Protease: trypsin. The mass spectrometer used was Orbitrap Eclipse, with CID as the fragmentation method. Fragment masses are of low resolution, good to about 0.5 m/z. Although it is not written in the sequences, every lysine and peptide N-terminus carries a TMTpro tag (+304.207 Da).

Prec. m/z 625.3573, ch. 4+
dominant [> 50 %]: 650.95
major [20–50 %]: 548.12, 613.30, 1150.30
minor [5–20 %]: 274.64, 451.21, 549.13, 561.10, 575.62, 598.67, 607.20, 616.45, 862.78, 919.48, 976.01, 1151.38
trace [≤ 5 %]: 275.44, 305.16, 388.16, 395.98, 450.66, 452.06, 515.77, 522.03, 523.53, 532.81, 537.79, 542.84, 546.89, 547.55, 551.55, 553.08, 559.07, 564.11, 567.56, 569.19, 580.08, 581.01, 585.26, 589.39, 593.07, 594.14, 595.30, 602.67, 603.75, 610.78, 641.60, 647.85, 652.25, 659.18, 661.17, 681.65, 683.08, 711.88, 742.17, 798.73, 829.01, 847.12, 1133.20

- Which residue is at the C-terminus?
  Lysine, written K.

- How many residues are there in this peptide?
  A total of 16 residues.

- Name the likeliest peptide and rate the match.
  ELLEEHNAQDIQIIPK 99%

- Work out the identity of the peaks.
  274.64 -> y2++; 451.21 -> y1; 452.06 -> y1 13C; 548.12 -> y2; 549.13 -> y2 13C; 650.95 -> b14+++ or y14+++; 742.17 -> b10++; 798.73 -> b11++; 862.78 -> b12++; 919.48 -> b13++; 976.01 -> b14++

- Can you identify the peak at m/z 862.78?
  That's b12++ at m/z 862.78, in other words the first 12 residues (ELLEEHNAQDIQ), charge 2+.

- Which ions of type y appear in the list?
  y1 and y2.

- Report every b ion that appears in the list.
  b10, b11, b12, b13 and b14.

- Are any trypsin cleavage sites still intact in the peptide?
  No site was missed.